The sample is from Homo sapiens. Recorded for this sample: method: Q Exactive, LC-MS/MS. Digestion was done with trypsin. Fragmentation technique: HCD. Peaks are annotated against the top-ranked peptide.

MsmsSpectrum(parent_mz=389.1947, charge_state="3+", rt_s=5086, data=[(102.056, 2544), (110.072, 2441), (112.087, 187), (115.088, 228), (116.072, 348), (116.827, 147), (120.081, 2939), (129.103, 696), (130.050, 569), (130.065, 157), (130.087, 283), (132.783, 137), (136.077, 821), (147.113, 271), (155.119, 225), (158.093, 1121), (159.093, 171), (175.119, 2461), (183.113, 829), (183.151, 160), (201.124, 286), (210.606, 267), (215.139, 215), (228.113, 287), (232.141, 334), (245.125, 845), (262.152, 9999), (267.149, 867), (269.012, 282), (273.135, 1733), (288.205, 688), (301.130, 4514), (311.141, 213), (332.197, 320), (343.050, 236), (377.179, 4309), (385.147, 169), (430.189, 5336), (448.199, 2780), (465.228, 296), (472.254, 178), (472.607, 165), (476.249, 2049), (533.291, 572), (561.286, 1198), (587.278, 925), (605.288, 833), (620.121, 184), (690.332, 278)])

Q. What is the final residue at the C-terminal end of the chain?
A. The residue is arginine (R).

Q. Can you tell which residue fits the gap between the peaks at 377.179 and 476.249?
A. The observed gap, 99.070, agrees with the residue mass of valine (V), 99.068.

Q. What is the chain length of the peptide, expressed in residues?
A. Residue count: 9.

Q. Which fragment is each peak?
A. 102.056 Imm-E, 110.072 Imm-H, 112.087 Imm-R-NH3, 120.081 Imm-F, 136.077 Imm-Y, 158.093 y1-NH3, 175.119 y1, 245.125 y2-NH3, 262.152 y2, 273.135 a2, 301.130 b2, 311.141 int YF, 377.179 y3, 430.189 b3-H2O, 448.199 b3, 476.249 y4, 533.291 a4, 561.286 b4, 587.278 y5-H2O, 605.288 y5, 690.332 b5

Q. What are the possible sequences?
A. HYFIEVN(deam)SR
Confidence: 99%

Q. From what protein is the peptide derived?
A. Pyruvate carboxylase, mitochondrial (PC, P11498), residues 320 to 328.

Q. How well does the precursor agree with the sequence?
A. Error in ppm: +5.1 (calculated m/z 389.1927).